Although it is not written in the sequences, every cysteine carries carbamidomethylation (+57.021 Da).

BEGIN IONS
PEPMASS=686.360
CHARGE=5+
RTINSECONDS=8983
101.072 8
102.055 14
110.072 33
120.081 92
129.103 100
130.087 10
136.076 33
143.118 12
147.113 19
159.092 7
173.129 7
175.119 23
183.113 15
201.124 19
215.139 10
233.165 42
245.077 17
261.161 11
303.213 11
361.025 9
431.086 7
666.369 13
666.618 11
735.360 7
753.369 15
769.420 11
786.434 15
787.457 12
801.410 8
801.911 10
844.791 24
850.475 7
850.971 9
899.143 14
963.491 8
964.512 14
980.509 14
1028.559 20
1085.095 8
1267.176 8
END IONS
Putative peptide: FLEVDEYPEHIKNLVQKERELEEQEKR, probable
Monoisotopic mass: 3426.7419 Da; Observed mass: 3426.764 Da
Marked peaks:
- immonium Q, 101.072
- immonium E, 102.055
- immonium H, 110.072
- immonium F, 120.081
- immonium Y, 136.076
- y(1), 175.119
- a(2), 233.165
- DE internal, 245.077
- b(2), 261.161
- y(2), 303.213
- y(18)^3, 769.420
- y(12)^2, 801.410
- y(12)^2 M+1, 801.911
- y(20)^3, 844.791
- y(21)^3, 899.143
- y(15)^2, 964.512
- y(23)^3, 980.509
- y(16)^2, 1028.559
- y(17)^2, 1085.095

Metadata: The sample was obtained from Homo sapiens. The sample: material: peripheral blood mononuclear cells; treatment: untreated control; extract: cytoplasmic proteins; method: LC-MS/MS, Q Exactive. Enzyme: trypsin. Fragmentation was carried out by HCD.